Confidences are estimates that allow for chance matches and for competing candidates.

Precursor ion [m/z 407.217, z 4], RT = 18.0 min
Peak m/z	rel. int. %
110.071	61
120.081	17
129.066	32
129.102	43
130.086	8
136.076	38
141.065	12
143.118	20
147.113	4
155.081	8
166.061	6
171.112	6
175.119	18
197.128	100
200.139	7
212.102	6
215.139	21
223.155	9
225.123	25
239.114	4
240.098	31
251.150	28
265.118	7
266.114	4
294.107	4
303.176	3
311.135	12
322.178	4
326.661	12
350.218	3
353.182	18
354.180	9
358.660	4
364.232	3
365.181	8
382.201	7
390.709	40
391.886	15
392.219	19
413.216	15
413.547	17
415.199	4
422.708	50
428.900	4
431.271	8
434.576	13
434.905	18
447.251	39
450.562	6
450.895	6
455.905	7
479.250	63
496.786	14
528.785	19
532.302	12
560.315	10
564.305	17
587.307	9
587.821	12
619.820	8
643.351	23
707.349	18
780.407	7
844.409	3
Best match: ELQQAVLHM[Oxidation]EQRK, 99%
Mods: oxidation on M9 | Molecular formula: C68H116N22O22S | Matched intensity: 49% | Backbone bonds with an ion: 8 of 12 | From protein: Nucleobindin-1 (NUCB1, Q02818) | Observed mass: 1624.839 Da
Assigned peaks:
147.113  y1
431.271  y3
560.315  y4
707.349  y5
354.180  y5++
844.409  y6
422.708  y6++
479.250  y7++
528.785  y8++
564.305  y9++
129.102  y1-H2O
130.086  y1-NH3
643.351  y5-CH4SO
322.178  y5-CH4SO++
780.407  y6-CH4SO
390.709  y6-CH4SO++
447.251  y7-CH4SO++
496.786  y8-CH4SO++
532.302  y9-CH4SO++
619.820  y10-NH3++
225.123  b2-H2O
353.182  b3-H2O
215.139  a2
350.218  int VLH
110.071  H immonium

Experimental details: The sample was taken from Homo sapiens. Sample conditions: material: urine; clinical group: healthy; extract: protein fraction (ultrafiltration retentate, digested); fraction: fraction 7-9; method: LC-MS/MS, Q Exactive. Spectra were acquired by HCD fragmentation.